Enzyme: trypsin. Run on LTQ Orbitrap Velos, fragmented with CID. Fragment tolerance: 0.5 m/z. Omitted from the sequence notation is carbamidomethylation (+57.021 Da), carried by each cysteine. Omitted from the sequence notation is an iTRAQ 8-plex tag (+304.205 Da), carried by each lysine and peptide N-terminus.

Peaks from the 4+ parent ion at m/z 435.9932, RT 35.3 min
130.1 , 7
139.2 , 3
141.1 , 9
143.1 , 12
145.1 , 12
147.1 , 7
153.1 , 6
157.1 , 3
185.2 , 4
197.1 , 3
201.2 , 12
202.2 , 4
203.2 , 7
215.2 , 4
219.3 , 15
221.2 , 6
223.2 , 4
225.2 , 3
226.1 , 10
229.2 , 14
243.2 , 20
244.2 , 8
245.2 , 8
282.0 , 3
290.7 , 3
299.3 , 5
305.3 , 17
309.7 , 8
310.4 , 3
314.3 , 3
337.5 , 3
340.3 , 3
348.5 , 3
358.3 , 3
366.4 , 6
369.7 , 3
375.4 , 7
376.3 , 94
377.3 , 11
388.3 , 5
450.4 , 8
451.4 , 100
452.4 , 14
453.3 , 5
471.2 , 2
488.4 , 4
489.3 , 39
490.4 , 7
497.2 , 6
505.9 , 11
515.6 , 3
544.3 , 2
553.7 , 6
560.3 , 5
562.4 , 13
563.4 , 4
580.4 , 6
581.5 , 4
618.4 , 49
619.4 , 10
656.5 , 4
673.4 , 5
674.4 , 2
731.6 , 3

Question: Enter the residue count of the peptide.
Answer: The peptide has 10 residues.

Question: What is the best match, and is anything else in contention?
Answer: ALELDSNNEK (confidence 98%)

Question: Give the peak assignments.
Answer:
- y1++, 226.1
- b3++, 309.7
- b1, 376.3
- b1 M+1, 377.3
- y1, 451.4
- y1 M+1, 452.4
- b2, 489.3
- b2 M+1, 490.4
- y6++, 505.9
- y7++ or y2-H2O, 562.4
- y2, 580.4
- b3, 618.4
- b3 M+1, 619.4
- b4, 731.6